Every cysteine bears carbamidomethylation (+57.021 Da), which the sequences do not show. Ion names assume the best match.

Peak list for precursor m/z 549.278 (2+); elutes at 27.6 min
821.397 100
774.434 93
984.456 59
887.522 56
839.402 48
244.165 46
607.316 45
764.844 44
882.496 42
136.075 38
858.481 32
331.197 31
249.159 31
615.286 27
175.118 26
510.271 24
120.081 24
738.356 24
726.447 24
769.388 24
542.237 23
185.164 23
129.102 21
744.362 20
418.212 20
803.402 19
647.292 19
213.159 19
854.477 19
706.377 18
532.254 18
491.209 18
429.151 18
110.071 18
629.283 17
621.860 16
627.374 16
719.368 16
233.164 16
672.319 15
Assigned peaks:
* 244.165 = y2+ +PK
* 331.197 = y3+ +S
* 706.377 = y6+ +DFI
* 821.397 = y7+ +D
* 984.456 = y8+ +Y
* 129.102 = y1-H2O+
* 803.402 = y7-H2O+
* 249.159 = a2+
* 491.209 = int. DDFI
* 120.081 = Imm-F
* 136.075 = Imm-Y
Peptide call: LYDDFISPK
P(correct): 99%
Other contenders: none
Modifications: none
Monoisotopic mass: 1096.5441 Da
Matched intensity: 34%

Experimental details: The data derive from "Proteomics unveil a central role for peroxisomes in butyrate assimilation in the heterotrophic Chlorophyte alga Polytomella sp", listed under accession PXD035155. In terms of species, the sample is from Polytomella sp. SAG 198.80. The sample: strain: SAG 198.80; material: cells; medium: HBP medium with butyrate (1 gC/L); time: exponential growth phase. The digest was prepared with trypsin. The instrument used was Q Exactive HF.